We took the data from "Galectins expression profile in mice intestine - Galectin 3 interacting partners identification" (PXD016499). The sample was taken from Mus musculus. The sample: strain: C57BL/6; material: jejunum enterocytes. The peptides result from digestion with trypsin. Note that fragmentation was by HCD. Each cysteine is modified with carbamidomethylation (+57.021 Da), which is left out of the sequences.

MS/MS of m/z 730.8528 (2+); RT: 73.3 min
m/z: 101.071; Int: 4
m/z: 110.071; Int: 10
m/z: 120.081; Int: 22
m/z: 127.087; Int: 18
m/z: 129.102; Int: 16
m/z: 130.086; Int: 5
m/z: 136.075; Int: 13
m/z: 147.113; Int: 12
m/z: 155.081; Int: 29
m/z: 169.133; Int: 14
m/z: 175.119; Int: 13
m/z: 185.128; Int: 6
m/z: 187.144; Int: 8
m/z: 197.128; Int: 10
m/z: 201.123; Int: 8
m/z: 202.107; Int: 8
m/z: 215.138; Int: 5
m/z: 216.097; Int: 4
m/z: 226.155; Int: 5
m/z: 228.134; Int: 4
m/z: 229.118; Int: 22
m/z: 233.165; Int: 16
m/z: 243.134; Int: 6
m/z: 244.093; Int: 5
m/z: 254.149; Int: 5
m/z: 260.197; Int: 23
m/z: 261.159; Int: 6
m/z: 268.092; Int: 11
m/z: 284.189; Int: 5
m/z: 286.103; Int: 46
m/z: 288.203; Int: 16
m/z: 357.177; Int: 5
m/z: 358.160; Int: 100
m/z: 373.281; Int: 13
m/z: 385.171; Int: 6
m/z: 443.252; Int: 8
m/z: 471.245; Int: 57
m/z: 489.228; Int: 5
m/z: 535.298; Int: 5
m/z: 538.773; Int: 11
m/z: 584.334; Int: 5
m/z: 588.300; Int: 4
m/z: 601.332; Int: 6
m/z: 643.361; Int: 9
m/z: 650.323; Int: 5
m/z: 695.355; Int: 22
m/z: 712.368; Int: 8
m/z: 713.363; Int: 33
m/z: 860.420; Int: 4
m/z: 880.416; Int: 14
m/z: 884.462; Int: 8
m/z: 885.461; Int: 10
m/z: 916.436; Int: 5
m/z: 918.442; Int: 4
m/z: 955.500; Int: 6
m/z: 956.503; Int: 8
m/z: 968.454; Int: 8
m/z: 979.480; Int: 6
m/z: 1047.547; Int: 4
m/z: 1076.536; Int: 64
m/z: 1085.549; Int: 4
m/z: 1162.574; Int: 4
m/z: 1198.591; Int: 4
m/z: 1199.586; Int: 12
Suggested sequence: (+42.01)-ENVPVTEDNFVR
Reliability: 0.85
Modified residues: acetylation on the N-terminus; Calculated monoisotopic mass: 1459.6943 Da; Precursor mass error: -2.2 ppm; Explained intensity: 25%; Backbone bonds with an ion: 7 of 11; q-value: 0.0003; Protein: Quinone oxidoreductase-like protein 1 (Cryzl1, Q921W4); Position in protein: 23-34; Organism: Mus musculus; Precursor neutral mass: 1459.691 Da; Order taken from the database: E1-N2, T6-E7, N9-V11
Labelled peaks:
mz,ion
120.08,immonium F
175.12,y1+
268.09,b2-H2O+
286.10,b2+
357.18,a3+
385.17,b3+
535.30,y4+
538.77,y9++
588.30,y10++
650.32,y5+
880.42,y7+
979.48,y8+
1076.54,y9+